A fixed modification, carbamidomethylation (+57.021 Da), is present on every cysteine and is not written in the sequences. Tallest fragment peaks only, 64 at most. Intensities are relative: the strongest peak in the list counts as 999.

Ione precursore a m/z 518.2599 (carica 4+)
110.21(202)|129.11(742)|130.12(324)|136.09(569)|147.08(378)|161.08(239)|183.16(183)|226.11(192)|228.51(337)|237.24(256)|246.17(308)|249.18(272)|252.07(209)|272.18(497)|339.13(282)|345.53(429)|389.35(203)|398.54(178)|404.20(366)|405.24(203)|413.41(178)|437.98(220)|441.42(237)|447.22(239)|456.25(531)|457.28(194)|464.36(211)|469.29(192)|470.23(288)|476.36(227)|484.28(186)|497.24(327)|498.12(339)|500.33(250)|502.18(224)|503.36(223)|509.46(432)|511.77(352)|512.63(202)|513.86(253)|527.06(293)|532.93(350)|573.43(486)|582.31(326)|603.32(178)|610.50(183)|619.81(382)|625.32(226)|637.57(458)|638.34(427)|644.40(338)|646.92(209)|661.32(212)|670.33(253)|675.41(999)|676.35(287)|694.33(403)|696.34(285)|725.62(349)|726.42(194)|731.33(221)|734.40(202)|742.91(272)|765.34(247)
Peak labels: y12^2 = 675.41 | y2 = 272.18 | y9^3 = 345.53 | b5 = 532.93 | y13^2 = 725.62 | y4 = 497.24 | y10^2 = 582.31 | y6 = 696.34 | y4^2 = 249.18 | precursor-H2O^4 = 513.86 | y5 = 625.32 | y11^2 = 646.92 | y8^2 = 469.29
Assignment: TSDDNSTGEEPQLAKPKPR [0.99]
PTMs: none; Molecular formula: C85H140N26O34; Intensity explained: 24%; Bond coverage: 11 of 18; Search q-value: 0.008; Protein's organism: Drosophila melanogaster; Order not shown by the fragments: T1-N5, Q12-L13, P16-K17, P18-R19

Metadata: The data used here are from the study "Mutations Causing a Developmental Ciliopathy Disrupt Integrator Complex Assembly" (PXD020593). Species listed for the study: Drosophila melanogaster and Homo sapiens. Conditions of this sample: strain: S2. Digest: trypsin. Instrument used: Orbitrap Fusion. Fragment m/z values are accurate only to about 0.5.